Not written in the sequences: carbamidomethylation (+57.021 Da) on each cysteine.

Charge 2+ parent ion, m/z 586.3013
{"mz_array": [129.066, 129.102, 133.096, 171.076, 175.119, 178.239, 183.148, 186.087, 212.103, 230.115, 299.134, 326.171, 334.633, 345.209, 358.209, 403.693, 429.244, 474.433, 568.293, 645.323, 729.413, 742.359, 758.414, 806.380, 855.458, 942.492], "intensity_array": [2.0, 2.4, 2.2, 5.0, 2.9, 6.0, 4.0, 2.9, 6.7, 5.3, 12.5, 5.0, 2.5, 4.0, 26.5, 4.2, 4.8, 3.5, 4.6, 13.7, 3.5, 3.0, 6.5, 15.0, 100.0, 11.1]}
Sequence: GATSPIDTAPNK, confident
Molecular formula: C49H82N14O19; Monoisotopic mass: 1170.5881 Da; Precursor error: -0.0 ppm; Backbone bonds with an ion: 7 of 11; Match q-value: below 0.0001; Order not fixed by the main ion series: G1-A2, D7-T8, P10-K12
Peak labels:
y3 358.209
y4 429.244
y6 645.323
y7 758.414
y8 855.458
y9 942.492
b2 129.066
b3 230.115
y1-H2O 129.102
b3-H2O 212.103
b4-H2O 299.134
int PID 326.171

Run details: Organisms in this study: Spodoptera frugiperda and Trichoplusia ni. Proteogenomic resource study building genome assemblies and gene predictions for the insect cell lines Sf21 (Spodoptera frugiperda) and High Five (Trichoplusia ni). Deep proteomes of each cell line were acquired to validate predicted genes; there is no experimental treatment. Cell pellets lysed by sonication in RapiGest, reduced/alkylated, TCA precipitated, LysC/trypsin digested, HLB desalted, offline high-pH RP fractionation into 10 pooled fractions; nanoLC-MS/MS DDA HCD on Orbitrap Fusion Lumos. Sample conditions: strain: High Five; material: cells; extract: tryptic peptides, high pH reversed-phase prefractionated; method: MaxQuant Andromeda peak list, HCD FTMS. Protein digestion was performed with trypsin. Peaks come from MaxQuant's processed lists, in which most multiply charged fragments are given as 1+.